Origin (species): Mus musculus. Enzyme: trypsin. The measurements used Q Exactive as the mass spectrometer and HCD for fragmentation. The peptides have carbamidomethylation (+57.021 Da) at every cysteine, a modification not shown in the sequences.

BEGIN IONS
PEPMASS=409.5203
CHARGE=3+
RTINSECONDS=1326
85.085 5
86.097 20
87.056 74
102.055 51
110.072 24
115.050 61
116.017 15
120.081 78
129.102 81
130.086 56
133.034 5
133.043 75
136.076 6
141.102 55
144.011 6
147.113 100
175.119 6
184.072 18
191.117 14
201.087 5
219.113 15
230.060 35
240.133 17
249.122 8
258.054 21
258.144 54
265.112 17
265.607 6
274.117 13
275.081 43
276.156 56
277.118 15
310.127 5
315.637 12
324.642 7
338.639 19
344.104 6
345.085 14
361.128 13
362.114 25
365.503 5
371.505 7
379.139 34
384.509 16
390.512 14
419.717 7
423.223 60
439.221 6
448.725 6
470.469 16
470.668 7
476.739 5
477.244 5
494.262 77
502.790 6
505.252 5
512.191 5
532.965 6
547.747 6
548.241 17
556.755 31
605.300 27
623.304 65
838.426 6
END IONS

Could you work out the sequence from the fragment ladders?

Precursor m/z 409.5203, charge 3+, neutral mass 1225.539 Da.

Series: y; read from: C-terminus; start: water plus a proton (19.018):
y1 147.113: +128.095 = K
y2 276.156: +129.043 = E
y3 423.223: +147.067 = F
y4 494.262: +71.039 = A
y5 623.304: +129.042 = E
MH+ minus the last y ion: 603.24 = an open gap

b series | from N-terminus | start H+ (1.007):
b2 275.081: +274.074 = a gap that could be C(+57.02) + N
b3 362.114: +87.033 = S

b 362.114 plus y 623.304 differs from the neutral mass plus two protons by 242.14 = a gap that could be E + L/I, or K + N

From these steps alone: [gap 274.074]S[gap 242.14]EAFEK.

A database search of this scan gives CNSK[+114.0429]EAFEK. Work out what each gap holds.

Gap 274.074 -> C[+57.0215]N (274.074)
Gap 242.14 -> K[+114.0429] (242.138)
Its calculated mass is 1225.540 Da, and the precursor gives 1225.539.

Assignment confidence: high, 99%
Fragment ions: 87.056: immonium N, 102.055: immonium E, 120.081: immonium F, 129.102: y1-H2O, 130.086: y1-NH3, 133.043: a1, 147.113: y1, 191.117: int. AF-CO, 201.087: int. EA, 219.113: int. AF, 249.122: int. FE-CO, 258.054: b2-NH3, 258.144: y2-H2O, 275.081: b2, 276.156: y2, 277.118: int. FE, 344.104: b3-H2O, 345.085: b3-NH3, 362.114: b3, 423.223: y3, 476.739: y7 2+, 477.244: y7 2+ 13C, 494.262: y4, 623.304: y5